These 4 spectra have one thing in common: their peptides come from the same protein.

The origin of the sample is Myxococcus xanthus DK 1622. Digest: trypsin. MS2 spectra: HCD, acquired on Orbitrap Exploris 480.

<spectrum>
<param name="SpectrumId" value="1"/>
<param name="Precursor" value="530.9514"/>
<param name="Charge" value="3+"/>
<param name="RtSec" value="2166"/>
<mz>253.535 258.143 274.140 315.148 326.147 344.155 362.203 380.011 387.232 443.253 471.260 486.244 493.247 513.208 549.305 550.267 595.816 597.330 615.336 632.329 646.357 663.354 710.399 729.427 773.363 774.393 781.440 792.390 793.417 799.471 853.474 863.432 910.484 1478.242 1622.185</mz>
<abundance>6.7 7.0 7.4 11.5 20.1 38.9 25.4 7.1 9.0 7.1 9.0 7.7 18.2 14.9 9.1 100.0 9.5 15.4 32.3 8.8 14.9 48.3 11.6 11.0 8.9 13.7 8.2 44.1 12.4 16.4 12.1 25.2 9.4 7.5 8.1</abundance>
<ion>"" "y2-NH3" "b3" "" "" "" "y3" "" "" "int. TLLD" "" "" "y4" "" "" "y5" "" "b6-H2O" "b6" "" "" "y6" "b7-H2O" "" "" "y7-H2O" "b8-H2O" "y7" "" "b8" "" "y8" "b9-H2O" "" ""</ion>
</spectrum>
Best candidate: TATLLDLAEIGMSQK
Certainty: 99%

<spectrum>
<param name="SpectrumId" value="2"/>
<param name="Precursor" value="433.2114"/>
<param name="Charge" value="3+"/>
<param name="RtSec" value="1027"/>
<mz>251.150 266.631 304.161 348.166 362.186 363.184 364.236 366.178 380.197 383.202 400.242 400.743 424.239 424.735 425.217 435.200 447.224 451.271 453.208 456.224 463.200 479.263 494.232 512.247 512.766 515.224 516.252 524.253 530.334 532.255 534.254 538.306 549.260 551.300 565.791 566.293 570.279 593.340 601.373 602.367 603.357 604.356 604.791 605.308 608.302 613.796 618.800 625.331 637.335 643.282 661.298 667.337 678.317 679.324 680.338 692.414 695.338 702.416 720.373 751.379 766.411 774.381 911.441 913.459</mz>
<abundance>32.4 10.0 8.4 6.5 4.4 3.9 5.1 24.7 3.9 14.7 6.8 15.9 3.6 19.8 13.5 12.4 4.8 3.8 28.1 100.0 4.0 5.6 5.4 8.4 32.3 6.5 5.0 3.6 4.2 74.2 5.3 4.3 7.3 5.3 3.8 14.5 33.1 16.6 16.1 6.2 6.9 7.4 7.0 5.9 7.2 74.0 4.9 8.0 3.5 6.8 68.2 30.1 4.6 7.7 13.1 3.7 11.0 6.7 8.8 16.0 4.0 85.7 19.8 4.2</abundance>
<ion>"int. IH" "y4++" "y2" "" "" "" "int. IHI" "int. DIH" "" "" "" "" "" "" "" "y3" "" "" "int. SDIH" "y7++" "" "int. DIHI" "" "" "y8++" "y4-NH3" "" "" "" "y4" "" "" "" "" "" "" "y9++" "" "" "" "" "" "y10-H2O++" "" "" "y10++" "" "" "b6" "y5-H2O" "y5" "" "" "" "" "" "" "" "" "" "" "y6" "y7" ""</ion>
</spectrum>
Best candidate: ASDIHIEPMER
Certainty: 99%

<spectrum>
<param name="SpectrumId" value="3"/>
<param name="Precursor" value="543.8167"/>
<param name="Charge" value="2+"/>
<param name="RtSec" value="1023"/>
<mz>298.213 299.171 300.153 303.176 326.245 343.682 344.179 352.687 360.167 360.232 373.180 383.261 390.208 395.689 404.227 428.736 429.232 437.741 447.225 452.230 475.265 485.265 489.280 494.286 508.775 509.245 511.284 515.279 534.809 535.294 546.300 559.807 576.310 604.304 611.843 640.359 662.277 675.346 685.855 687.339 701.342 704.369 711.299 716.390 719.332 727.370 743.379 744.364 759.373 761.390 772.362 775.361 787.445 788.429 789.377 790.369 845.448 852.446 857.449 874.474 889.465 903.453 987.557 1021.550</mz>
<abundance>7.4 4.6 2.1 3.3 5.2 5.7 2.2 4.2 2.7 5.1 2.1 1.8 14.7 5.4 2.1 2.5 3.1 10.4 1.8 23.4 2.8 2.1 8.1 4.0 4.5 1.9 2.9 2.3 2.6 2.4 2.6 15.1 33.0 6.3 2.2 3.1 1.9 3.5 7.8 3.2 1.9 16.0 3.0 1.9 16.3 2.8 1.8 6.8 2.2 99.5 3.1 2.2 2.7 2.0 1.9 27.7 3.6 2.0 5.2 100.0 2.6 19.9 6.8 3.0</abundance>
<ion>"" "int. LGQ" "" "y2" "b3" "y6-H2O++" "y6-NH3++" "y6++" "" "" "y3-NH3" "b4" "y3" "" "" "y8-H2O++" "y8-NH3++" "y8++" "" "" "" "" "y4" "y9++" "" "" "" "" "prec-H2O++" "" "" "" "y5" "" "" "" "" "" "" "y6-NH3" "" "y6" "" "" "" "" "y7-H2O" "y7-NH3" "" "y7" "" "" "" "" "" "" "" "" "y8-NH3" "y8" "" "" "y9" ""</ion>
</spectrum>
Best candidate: VLLGQSVSQR
Certainty: 99%

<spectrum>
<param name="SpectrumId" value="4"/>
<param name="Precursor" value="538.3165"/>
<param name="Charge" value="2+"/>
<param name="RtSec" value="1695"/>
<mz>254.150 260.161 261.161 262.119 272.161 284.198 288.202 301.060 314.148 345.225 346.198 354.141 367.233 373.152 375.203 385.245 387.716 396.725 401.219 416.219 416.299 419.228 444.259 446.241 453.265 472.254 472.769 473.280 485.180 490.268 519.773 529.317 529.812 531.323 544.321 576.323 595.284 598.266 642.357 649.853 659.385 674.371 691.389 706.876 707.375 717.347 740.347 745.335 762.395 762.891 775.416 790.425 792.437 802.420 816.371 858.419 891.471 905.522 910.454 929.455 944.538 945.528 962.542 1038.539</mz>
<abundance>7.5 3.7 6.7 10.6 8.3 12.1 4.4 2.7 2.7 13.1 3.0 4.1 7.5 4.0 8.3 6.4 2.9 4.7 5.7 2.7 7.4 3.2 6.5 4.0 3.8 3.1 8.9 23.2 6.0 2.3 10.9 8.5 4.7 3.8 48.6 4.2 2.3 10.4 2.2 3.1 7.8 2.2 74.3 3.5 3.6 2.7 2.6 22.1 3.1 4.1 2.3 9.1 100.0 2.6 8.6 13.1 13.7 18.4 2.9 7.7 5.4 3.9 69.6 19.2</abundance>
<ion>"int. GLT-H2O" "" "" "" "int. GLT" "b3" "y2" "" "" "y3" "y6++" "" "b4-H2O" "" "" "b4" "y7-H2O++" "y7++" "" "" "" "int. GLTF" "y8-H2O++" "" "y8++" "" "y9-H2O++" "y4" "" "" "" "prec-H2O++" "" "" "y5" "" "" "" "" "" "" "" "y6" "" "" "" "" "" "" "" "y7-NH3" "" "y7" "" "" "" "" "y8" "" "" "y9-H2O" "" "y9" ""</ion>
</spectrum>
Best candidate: IGLTFAQGLR
Certainty: 99%
Likely co-fragmented peptide: AQNFIFTMQDLRK, 3+, precursor 537.95. Ions: 314.148: b3, 416.299: y3, 531.323: y4, 659.385: y5, 790.425: y6, 891.471: y7, 1038.539: y8

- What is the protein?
  protein-secreting ATPase (gspE, Q1D9E1).

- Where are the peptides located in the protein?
  VLLGQSVSQR (152-161), ASDIHIEPMER (233-243), TATLLDLAEIGMSQK (324-338), IGLTFAQGLR (405-414).

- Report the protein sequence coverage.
  8% of the protein: 46 of 605 residues.